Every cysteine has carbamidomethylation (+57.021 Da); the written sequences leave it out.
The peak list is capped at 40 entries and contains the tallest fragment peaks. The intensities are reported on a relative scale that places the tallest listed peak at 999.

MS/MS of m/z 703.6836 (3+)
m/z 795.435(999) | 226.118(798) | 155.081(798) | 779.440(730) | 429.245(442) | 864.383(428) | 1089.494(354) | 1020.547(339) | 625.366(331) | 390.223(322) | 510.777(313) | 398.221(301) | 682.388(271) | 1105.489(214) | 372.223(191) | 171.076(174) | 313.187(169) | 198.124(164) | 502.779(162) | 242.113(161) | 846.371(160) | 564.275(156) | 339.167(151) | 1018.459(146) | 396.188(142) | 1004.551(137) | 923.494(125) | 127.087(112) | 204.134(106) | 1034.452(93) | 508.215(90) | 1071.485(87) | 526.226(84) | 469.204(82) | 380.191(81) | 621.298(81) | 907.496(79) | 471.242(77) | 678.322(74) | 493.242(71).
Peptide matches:
#1 GEGGPAGPP(ox)GAPGAPGAP(ox)GPVGPAGK, very low, 20%
#2 GEGGPAGPP(ox)GAPGAP(ox)GAPGPVGPAGK, very low, 10%
#3 GEGGPAGPP(ox)GAP(ox)GAPGAPGPVGPAGK, very low, 5%
#4 something unlisted, medium, 65%
The site of the modification is ambiguous.
Observed mass: 2108.029 Da
Peak assignments for the first candidate:
| m/z | ion |
|---|---|
| 204.13 | y2 |
| 372.22 | y4 |
| 429.25 | y5 |
| 625.37 | y7 |
| 313.19 | y7++ |
| 682.39 | y8 |
| 795.44 | y9 |
| 398.22 | y9++ |
| 923.49 | y11 |
| 1020.55 | y12 |
| 510.78 | y12++ |
| 469.20 | b6 |
| 526.23 | b7 |
| 864.38 | b11 |
| 1018.46 | b13 |
| 1089.49 | b14 |
| 508.22 | b7-H2O |
| 846.37 | b11-H2O |
| 1071.49 | b14-H2O |
| 127.09 | GP-CO internal |
| 155.08 | GP internal |
| 171.08 | P(ox)G internal |
| 226.12 | GPA internal |
| 242.11 | P(ox)GA internal |
| 339.17 | AGPP(ox) internal |
| 380.19 | PGAPG internal |
| 396.19 | P(ox)GAPG internal |
| 493.24 | PAGPP(ox)G internal |

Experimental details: Taxon: Xenopus laevis. Conditions of this sample: material: calvaria bone (frontoparietal); time: stage NF60 (metamorphic tadpole). Proteolysis: trypsin. Acquired on Q Exactive HF-X with HCD.